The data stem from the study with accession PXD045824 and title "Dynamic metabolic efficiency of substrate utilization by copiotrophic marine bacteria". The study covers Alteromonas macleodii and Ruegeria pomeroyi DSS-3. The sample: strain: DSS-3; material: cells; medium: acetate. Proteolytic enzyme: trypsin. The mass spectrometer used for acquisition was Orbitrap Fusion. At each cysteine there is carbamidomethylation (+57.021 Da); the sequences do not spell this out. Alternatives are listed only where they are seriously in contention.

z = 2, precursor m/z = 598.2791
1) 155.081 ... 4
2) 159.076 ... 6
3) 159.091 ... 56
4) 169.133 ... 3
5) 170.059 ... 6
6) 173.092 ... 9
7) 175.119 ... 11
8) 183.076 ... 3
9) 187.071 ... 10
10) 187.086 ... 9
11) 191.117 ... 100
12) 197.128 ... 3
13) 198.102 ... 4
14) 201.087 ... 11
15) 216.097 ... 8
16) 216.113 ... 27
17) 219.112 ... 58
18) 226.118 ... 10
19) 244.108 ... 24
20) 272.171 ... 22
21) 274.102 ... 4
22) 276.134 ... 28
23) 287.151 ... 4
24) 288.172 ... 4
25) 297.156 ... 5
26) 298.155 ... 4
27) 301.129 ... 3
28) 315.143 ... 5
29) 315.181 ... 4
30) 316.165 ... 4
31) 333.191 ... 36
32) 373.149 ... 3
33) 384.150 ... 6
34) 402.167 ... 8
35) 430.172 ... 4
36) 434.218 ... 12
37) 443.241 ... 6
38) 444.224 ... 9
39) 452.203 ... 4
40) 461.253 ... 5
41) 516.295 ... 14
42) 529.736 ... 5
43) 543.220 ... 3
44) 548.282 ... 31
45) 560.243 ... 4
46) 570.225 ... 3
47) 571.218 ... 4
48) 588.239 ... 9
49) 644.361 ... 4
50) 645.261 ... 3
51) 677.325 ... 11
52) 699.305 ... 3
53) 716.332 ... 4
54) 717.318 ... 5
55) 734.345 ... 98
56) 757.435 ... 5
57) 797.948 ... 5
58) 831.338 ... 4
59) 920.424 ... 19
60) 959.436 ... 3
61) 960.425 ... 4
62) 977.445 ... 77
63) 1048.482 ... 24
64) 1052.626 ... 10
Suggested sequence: FAGWGESQWK
Confidence in the match: confident, 99%
PTMs: none
Elemental formula: C57H74N14O15
Mass error: -1.8 ppm
Intensity explained: 77%
Cleavages seen: 8 of 9
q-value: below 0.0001
Organism: Ruegeria pomeroyi
Precursor neutral mass: 1194.544 Da
Order not shown by the fragments: W9-K10
Explained peaks: 159.076 -> internal GE-CO | 159.091 -> imm. W | 187.071 -> internal GE | 191.117 -> a2 | 216.097 -> internal SQ | 216.113 -> internal GW-CO | 219.112 -> b2 | 244.108 -> internal GW | 274.102 -> internal GES | 276.134 -> b3 | 287.151 -> internal QW-CO | 301.129 -> internal GWG | 315.143 -> internal QW | 315.181 -> y2-H2O | 316.165 -> y2-NH3 | 333.191 -> y2 | 373.149 -> internal WGE | 430.172 -> internal GWGE | 443.241 -> y3-H2O | 444.224 -> y3-NH3 | 452.203 -> y7-NH3^2 | 461.253 -> y3 | 548.282 -> y4 | 677.325 -> y5 | 716.332 -> y6-H2O | 717.318 -> y6-NH3 | 734.345 -> y6 | 920.424 -> y7 | 959.436 -> y8-H2O | 960.425 -> y8-NH3 | 977.445 -> y8 | 1048.482 -> y9